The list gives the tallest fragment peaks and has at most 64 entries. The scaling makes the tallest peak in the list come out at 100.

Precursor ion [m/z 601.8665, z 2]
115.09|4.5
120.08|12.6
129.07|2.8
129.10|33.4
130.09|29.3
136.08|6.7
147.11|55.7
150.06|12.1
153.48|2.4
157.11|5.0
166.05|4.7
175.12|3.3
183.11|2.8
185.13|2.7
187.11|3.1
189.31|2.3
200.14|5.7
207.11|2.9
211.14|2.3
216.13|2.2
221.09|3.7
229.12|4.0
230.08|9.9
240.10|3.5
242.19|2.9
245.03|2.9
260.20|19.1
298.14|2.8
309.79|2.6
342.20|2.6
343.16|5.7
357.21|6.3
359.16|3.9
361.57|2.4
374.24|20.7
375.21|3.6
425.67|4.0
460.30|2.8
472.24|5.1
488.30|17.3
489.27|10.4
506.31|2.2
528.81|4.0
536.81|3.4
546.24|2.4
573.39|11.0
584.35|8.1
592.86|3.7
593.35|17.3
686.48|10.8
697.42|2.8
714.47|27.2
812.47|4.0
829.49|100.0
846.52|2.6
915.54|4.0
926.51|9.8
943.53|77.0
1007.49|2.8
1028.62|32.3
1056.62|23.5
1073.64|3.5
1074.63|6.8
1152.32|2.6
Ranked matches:
- RFALLIDNLK	likely, 80%
- RFALLLDNLK	unlikely, 20%
The I/L forms fit the peaks equally well.
Measured neutral mass: 1201.718 Da
Fragment ions, taking the likeliest candidate: 829.49 [b(7)]; 943.53 [b(8)]; 147.11 [y(1)]; 129.10 [y(1)-H2O]; 1028.62 [a(9)]; 130.09 [y(1)-NH3]; 714.47 [b(6)]; 1056.62 [b(9)]; 374.24 [y(3)]; 260.20 [y(2)]; 593.35 [precursor-NH3 2+]; 488.30 [b(4)]; 120.08 [imm F]; 489.27 [y(4)]; 230.08 [internal-DN]; 926.51 [b(8)-NH3]; 584.35 [b(5)-NH3]; 357.21 [y(3)-NH3]; 343.16 [internal-IDN]; 472.24 [y(4)-NH3]; 528.81 [b(9) 2+]; 812.47 [b(7)-NH3]; 915.54 [a(8)]; 229.12 [internal-ID]; 592.86 [precursor-H2O 2+]; 375.21 [b(3)]; 242.19 [y(2)-H2O]; 697.42 [y(6)-H2O]; 460.30 [a(4)]; 185.13 [internal-AL]; 342.20 [internal-LID]

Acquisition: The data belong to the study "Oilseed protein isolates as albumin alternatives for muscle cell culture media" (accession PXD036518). Conditions of this sample: organism: Brassica napus; material: rapeseed protein isolate; extract: alkaline extraction, acid precipitation, soluble at pH 7.2, ultrafiltration 3 kDa. Enzyme used for proteolysis: trypsin. Which instrument and fragmentation? Orbitrap Exploris 480 and HCD.